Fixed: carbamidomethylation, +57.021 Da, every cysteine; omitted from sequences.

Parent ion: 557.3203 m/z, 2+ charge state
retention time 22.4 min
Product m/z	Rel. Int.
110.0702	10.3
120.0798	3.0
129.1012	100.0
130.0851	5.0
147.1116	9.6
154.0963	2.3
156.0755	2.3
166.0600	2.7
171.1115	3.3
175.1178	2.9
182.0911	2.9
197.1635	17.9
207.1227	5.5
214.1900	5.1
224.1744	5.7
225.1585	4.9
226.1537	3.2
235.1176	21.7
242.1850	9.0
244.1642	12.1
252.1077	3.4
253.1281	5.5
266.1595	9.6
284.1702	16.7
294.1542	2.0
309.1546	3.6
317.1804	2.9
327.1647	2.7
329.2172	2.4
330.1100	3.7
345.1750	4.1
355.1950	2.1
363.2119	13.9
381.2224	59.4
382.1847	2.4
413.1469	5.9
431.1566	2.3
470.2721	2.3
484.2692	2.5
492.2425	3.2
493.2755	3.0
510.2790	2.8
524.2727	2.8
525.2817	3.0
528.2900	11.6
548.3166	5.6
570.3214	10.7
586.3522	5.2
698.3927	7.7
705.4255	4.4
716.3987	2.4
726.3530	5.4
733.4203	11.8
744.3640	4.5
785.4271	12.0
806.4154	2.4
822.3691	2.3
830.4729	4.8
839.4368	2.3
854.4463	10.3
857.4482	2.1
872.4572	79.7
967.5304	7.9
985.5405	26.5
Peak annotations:
mz,ion
147.1116,y1+
284.1702,y2+
381.2224,y3+
528.2900,y4+
698.3927,y6+
785.4271,y7+
872.4572,y8+
985.5405,y9+
493.2755,y9++
242.1850,b2+
329.2172,b3+
586.3522,b6+
733.4203,b7+
830.4729,b8+
967.5304,b9+
484.2692,b9++
129.1012,y1-H2O+
130.0851,y1-NH3+
266.1595,y2-H2O+
363.2119,y3-H2O+
510.2790,y4-H2O+
854.4463,y8-H2O+
224.1744,b2-H2O+
225.1585,b2-NH3+
716.3987,b7-NH3+
214.1900,a2+
705.4255,a7+
548.3166,p-H2O++
171.1115,internal GI
207.1227,internal PH-CO
235.1176,internal PH
345.1750,internal ISSG
382.1847,internal FPH
110.0702,imm H
120.0798,imm F
Proposed sequence: KISSGIFPHK
Match confidence: 0.99
Mods: none | Chemical formula: C52H84N14O13 | Calculated mass: 1112.6342 Da | Mass error: -7.3 ppm | Bond coverage: 8 of 9 | Source protein: Alpha-glycosyltransferase-like protein Glycosyltransferase family 4 (Fjoh_2425, A5FH65) | Observed mass: 1112.626 Da

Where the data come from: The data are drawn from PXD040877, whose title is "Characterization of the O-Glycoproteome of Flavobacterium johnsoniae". Sample: Flavobacterium johnsoniae UW101. Conditions of this sample: strain: UW101; material: soluble fraction; extract: SDS-PAGE gel bands, trypsin digest. The sample was digested using trypsin. The experiment used Orbitrap Fusion Lumos as its mass spectrometer.